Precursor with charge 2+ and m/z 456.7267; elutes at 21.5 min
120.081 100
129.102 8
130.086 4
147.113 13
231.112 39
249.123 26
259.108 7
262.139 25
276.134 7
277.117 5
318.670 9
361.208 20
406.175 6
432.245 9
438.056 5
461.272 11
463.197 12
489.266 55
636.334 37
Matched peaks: y1 +K at 147.113, y2 +D at 262.139, y3 +V at 361.208, y4 +A at 432.245, y5 +G at 489.266, y6 +F at 636.334, y6++ at 318.670, b2 +EF at 277.117, y1-H2O at 129.102, y1-NH3 at 130.086, b2-H2O at 259.108, b3-H2O at 406.175, b4-H2O at 463.197, a2 at 249.123, internal FGA at 276.134, imm(F) at 120.081
Proposed peptides:
#1 EFFGAVDK	99%
Intensity explained: 86%; Backbone bonds with an ion: 6 of 7; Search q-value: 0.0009; Precursor neutral mass: 911.439 Da; Residues whose order the peaks leave open: E1-F2

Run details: Cleaved with trypsin. The mass spectrometer used for acquisition was Orbitrap Astral.